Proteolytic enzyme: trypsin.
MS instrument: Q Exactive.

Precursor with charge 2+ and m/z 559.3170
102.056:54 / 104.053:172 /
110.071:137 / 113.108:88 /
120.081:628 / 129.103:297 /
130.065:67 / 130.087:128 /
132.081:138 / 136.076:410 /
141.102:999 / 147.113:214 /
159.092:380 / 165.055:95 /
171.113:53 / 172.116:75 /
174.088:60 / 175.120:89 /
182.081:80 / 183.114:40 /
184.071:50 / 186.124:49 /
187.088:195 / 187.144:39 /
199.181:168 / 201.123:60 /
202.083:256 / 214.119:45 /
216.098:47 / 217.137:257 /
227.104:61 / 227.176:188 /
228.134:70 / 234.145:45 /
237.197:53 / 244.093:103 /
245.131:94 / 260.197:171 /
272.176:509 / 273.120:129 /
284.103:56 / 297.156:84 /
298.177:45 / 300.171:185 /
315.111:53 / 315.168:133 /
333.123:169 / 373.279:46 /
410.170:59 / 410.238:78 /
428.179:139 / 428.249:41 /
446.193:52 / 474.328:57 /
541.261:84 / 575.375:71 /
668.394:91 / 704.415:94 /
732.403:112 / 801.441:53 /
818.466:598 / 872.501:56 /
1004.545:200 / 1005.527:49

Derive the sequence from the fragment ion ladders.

Taking the precursor at m/z 559.3170 with its charge of 2+, we get a neutral mass of 1116.619 Da.

Take water plus a proton (19.018) as the start and read the y series from the C-terminus:
y1 147.113: +128.095 = K
y2 260.197: +113.084 = L/I
y3 373.279: +113.082 = L/I
y4 474.328: +101.049 = T
y5 575.375: +101.047 = T
y6 704.415: +129.040 = E
y7 818.466: +114.051 = N
y8 1004.545: +186.079 = W
Taking the last y ion from MH+ leaves 113.08 = L/I

The assignment is IWNETTILK, and calculation gives its mass as 1116.618 Da. The ladders do not distinguish L from I.

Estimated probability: 99%
Peak assignments:
- imm E, 102.056
- y1-H2O, 129.103
- y1-NH3, 130.087
- y1, 147.113
- imm W, 159.092
- y2, 260.197
- a2, 272.176
- b2, 300.171
- y3, 373.279
- y4, 474.328
- y5, 575.375
- y6, 704.415
- y7-NH3, 801.441
- y7, 818.466
- y8, 1004.545